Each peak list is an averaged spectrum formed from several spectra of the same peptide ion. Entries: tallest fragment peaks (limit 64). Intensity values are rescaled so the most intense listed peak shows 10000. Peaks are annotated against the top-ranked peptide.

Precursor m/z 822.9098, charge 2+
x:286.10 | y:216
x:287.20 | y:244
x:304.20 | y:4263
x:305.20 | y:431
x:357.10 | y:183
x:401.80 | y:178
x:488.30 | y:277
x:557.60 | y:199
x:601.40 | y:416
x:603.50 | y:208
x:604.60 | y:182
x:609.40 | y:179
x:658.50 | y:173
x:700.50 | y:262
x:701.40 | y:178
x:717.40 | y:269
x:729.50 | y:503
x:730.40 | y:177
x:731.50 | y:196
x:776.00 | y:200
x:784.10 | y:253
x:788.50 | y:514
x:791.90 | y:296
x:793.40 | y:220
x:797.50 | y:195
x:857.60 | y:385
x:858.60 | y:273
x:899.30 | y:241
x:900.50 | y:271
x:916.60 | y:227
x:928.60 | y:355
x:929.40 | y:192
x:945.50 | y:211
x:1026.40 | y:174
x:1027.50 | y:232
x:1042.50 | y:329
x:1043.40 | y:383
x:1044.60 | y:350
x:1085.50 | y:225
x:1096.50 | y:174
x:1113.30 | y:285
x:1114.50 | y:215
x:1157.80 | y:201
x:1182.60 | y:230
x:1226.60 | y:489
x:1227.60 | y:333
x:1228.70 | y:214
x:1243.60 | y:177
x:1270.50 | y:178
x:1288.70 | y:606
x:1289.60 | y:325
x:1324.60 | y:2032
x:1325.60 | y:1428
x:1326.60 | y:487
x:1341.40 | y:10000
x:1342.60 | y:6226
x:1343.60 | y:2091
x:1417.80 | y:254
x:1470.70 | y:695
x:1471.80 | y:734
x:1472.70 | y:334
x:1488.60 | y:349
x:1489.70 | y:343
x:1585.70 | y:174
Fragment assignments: 286.10 is y2-18, 287.20 is y2-17, 304.20 is y2, 488.30 is b4, 601.40 is b5, 603.50 is y5, 717.40 is y6, 729.50 is b6, 730.40 is b6 13C, 788.50 is y7, 857.60 is b7, 858.60 is b7 13C, 900.50 is a8, 916.60 is y8, 928.60 is b8, 929.40 is b8 13C, 1027.50 is y9-17, 1042.50 is b9, 1157.80 is y10, 1226.60 is b11, 1227.60 is b11 13C, 1288.70 is y11, 1289.60 is y11 13C, 1324.60 is b12-17, 1325.60 is b12-17 13C, 1341.40 is b12, 1342.60 is b12 13C, 1417.80 is y12, 1471.80 is y13-17, 1472.70 is y13-17 13C
Sequence: RAEMLQQANALDER
Match probability: 0.99
PTMs: none; Matched intensity: 75%; Bonds covered: 10 of 13; From protein: Phosphotransferase RcsD (rcsD, P39838); Protein positions: 183-196; Protein's organism: Escherichia coli; Order not shown by the fragments: R1-A2, A10-L11, E13-R14

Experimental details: The sample was obtained from Escherichia coli. The fragmentation method was CID. Low-resolution MS/MS; allow 0.5 m/z on fragment masses.